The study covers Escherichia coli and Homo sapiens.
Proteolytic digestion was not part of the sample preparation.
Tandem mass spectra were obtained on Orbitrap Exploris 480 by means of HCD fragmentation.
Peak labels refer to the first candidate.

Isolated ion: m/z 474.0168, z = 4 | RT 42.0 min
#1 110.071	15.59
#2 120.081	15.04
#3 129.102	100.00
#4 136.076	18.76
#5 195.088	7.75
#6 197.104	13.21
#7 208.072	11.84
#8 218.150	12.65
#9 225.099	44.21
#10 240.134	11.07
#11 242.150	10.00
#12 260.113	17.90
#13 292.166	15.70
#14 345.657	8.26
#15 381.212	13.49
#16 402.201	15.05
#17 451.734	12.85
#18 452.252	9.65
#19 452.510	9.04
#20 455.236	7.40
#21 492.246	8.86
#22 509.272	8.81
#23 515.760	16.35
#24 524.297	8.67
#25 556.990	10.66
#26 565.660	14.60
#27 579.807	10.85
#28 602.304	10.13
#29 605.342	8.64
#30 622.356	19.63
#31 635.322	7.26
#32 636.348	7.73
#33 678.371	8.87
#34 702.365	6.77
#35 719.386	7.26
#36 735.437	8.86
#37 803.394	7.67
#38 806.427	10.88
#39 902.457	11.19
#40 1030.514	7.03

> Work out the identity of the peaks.
110.071 -> H immonium, 136.076 -> Y immonium, 195.088 -> int(HG), 197.104 -> a2, 218.150 -> y2, 225.099 -> b2, 242.150 -> int(LQ), 292.166 -> int(YK), 345.657 -> b6(2+), 381.212 -> y3, 402.201 -> b7(2+), 451.734 -> b8(2+), 492.246 -> y4-NH3, 509.272 -> y4, 515.760 -> b9(2+), 556.990 -> y14(3+), 579.807 -> b10(2+), 622.356 -> y5, 636.348 -> b11(2+), 735.437 -> y6, 803.394 -> b7, 902.457 -> b8, 1030.514 -> b9

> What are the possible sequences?
SHGHRDIVQKLLQYKA 0.99

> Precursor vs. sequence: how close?
theoretical_mz=474.0168; error=0.0 ppm.

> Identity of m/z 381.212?
The ion y3 accounts for m/z 381.212: the last 3 residues (YKA), charge 1+.

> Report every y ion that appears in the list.
y2, y3, y4, y5, y6 and y14.

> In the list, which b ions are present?
b2, b6, b7, b8, b9, b10 and b11.